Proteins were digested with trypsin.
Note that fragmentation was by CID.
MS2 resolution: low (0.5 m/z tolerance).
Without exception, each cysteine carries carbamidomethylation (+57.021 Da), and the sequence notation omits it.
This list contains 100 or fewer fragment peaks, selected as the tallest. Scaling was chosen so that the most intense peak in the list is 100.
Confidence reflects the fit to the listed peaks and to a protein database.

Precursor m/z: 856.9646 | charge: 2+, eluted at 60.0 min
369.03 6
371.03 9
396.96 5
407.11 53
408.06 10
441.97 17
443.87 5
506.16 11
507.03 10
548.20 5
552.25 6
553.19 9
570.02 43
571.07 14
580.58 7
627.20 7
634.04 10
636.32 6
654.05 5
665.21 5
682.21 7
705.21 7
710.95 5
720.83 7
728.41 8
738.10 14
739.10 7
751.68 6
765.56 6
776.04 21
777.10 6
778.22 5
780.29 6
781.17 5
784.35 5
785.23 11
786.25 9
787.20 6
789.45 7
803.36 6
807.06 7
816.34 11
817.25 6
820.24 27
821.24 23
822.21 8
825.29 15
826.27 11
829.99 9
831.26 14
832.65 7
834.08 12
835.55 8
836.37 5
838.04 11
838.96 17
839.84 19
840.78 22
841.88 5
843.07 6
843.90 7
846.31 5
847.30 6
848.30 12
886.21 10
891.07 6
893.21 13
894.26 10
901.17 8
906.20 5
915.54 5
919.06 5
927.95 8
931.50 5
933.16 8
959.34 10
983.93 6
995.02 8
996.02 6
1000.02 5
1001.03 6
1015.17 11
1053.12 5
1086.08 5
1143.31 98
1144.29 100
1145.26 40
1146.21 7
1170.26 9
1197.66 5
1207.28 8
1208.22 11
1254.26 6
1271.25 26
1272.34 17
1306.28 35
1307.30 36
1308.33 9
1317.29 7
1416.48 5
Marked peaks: [(371.03, "b4"), (407.11, "y3"), (408.06, "y3 isotope"), (441.97, "b5"), (506.16, "y4"), (553.19, "b6-NH3"), (570.02, "b6"), (571.07, "b6 isotope"), (634.04, "y5"), (705.21, "y6"), (728.41, "y13^2+"), (780.29, "b8"), (820.24, "y7"), (893.21, "b9"), (933.16, "y8"), (1143.31, "y10"), (1207.28, "b12"), (1271.25, "y11"), (1272.34, "y11 isotope"), (1306.28, "b13")]
Likeliest peptide: AADLAQPLIDAQVPYK
Estimated confidence: confident
Alternative assignments: -
PTMs: none | Theoretical neutral mass: 1711.9145 Da | Explained intensity: 35% | Order not fixed by the main ion series: A1-D3, P7-L8, P14-K16